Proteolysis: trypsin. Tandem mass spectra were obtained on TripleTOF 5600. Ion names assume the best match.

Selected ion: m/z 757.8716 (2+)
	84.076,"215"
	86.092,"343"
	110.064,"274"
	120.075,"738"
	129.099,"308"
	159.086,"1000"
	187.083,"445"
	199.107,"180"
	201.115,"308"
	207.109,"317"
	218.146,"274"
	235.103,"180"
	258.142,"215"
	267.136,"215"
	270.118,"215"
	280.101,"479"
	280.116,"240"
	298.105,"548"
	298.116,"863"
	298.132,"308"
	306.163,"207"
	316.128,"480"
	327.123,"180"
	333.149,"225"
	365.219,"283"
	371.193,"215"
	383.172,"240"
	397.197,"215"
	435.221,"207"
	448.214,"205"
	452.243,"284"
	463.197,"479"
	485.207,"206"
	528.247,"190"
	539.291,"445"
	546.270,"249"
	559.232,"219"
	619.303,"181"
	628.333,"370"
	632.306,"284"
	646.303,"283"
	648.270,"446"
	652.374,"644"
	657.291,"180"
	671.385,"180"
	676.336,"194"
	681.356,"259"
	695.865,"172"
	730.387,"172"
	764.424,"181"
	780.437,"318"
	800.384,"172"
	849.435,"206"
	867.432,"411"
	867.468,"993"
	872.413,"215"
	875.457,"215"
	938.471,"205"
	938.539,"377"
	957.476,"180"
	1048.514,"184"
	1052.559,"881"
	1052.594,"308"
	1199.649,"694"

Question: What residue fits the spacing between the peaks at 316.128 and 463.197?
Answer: gap=147.069; residue=phenylalanine (F); residue mass=147.068

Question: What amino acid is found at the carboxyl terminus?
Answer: Lysine, K.

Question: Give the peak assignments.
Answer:
218.146 y2
298.116 b2-H2O
316.128 b2
365.219 y3
435.221 y4-NH3
452.243 y4
463.197 b3
539.291 y5
559.232 b4-H2O
648.270 b5
652.374 y6
780.437 y7
849.435 y8-H2O
867.468 y8

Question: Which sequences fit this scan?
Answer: [Acetyl]-SWFNASQLSSFAK (confidence 99%)

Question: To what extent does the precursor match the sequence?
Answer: From the calculated m/z, 757.8673, an error of +5.6 ppm follows.

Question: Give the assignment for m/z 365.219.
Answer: The signal at m/z 365.219 is annotated y3: the last 3 residues (FAK), charge 1+.

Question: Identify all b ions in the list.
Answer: b2, b3 and b5.

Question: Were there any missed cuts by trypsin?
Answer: No missed cleavages.